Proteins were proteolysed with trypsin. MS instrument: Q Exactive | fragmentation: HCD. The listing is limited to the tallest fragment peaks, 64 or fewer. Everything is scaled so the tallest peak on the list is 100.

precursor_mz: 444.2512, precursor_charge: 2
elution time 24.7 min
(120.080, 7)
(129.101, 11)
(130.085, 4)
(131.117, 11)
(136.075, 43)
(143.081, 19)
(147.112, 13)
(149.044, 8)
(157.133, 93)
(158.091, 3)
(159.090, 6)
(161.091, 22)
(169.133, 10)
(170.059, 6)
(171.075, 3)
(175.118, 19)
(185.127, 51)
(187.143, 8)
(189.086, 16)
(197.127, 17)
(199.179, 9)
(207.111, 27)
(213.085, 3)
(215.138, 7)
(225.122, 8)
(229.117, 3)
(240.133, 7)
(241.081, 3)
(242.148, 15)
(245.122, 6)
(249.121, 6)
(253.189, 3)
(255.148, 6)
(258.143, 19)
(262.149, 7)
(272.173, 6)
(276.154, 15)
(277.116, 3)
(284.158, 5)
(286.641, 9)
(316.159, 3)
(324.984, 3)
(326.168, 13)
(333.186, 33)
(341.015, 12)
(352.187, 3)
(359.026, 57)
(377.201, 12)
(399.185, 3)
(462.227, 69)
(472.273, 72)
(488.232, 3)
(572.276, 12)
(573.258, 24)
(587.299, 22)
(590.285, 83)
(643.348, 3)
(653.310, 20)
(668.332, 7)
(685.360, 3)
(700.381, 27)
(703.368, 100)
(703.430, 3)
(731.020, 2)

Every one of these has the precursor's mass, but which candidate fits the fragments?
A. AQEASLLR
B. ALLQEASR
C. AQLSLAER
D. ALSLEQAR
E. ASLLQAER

Best fit: B
Ion types: b and y; matched: 1 for A, 8 for B, 1 for C, 4 for D and 1 for E.

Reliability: very high, 99%
Marked peaks:
157.133 → a2
158.091 → y1-17
175.118 → y1
185.127 → b2
242.148 → int. LQ
245.122 → y2-17
262.149 → y2
286.641 → y5-18^2
316.159 → y3-17
333.186 → y3
352.187 → y6^2
462.227 → y4
572.276 → y5-18
573.258 → y5-17
590.285 → y5
685.360 → y6-18
703.368 → y6